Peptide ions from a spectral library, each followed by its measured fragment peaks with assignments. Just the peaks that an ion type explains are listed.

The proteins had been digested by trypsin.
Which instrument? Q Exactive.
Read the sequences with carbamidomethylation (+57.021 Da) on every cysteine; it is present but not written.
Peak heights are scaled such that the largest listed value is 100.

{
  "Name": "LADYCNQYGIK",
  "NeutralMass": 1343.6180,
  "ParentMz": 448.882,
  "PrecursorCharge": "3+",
  "peaks": {"101.07": [13, "Q immonium"], "129.10": [64, "y1-H2O"], "130.09": [48, "y1-NH3"], "133.04": [25, "C(cam) immonium"], "136.08": [100, "Y immonium"], "147.11": [58, "y1"], "157.13": [38, "a2"], "185.13": [27, "b2"], "260.20": [10, "y2"], "300.16": [45, "b3"], "317.22": [30, "y3"], "349.15": [2, "internal QYG"], "350.14": [2, "internal ADY"], "439.13": [1, "internal DYC"], "480.29": [24, "y4"], "591.32": [12, "y5-NH3"], "705.36": [3, "y6-NH3"], "722.39": [3, "y6"]}
}
Confidence: very high

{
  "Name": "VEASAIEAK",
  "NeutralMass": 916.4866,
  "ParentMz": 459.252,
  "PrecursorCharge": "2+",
  "peaks": {"102.06": [32, "E immonium"], "129.10": [31, "y1-H2O"], "130.09": [13, "y1-NH3"], "147.11": [19, "y1"], "200.14": [3, "y2-H2O"], "201.12": [100, "a2"], "212.10": [25, "internal ASA-H2O"], "218.15": [36, "y2"], "229.12": [41, "b2"], "230.11": [9, "internal ASA"], "272.16": [6, "a3"], "314.17": [9, "internal AIE"], "329.18": [32, "y3-H2O"], "343.20": [7, "internal ASAI"], "347.19": [20, "y3"], "359.16": [10, "internal EASA"], "401.20": [3, "y8-NH3 2+"], "531.32": [5, "y5"], "618.35": [11, "y6"], "689.38": [29, "y7"], "800.41": [3, "y8-H2O"], "818.43": [14, "y8"]}
}
Confidence: very high